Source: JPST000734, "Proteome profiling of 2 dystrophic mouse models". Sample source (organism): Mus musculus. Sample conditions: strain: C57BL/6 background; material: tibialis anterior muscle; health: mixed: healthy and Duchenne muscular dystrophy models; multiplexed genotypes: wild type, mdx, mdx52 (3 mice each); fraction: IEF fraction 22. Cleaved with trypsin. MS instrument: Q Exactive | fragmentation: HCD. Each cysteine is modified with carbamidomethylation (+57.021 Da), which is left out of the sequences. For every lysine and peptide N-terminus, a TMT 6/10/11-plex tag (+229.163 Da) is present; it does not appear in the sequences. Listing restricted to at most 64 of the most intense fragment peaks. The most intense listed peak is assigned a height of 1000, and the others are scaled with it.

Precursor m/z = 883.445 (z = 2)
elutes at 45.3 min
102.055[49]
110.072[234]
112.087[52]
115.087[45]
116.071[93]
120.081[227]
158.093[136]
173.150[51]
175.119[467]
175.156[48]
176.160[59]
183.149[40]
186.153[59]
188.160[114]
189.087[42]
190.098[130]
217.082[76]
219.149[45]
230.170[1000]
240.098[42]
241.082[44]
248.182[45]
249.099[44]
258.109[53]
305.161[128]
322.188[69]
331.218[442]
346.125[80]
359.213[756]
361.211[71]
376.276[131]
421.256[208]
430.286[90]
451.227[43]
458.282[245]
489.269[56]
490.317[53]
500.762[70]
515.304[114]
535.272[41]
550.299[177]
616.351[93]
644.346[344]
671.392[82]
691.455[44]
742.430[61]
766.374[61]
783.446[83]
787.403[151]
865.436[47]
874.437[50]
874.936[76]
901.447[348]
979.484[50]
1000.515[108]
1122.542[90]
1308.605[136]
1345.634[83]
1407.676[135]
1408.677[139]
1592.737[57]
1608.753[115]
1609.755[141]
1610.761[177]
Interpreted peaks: 175.119 is y1, 322.188 is y2, 421.256 is y3, 550.299 is y4, 766.374 is y6, 865.436 is y7, 979.484 is y8, 1122.542 is y9, 1308.605 is y11, 1407.676 is y12, 359.213 is b1, 458.282 is b2, 515.304 is b3, 644.346 is b4, 787.403 is b5, 901.447 is b6, 1000.515 is b7, 1345.634 is b10, 158.093 is y1-NH3, 305.161 is y2-NH3, 331.218 is a1, 430.286 is a2, 616.351 is a4, 874.437 is precursor-H2O²⁺, 874.936 is precursor-NH3²⁺, 189.087 is internal SE-CO, 217.082 is internal SE, 240.098 is internal E[+14.0157]N-H2O, 258.109 is internal E[+14.0157]N, 346.125 is internal SEE, 102.055 is immonium E, 112.087 is immonium R-NH3, 120.081 is immonium F, 230.170 is whole tag, 1408.677 is y12 13C
Suggested sequence: EVGEE[+14.0157]NVSEEVFR
P(correct): 90%
Not ruled out: none found
Mods: methylation on E5
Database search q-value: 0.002
Organism: Mus musculus
Neutral mass: 1764.875 Da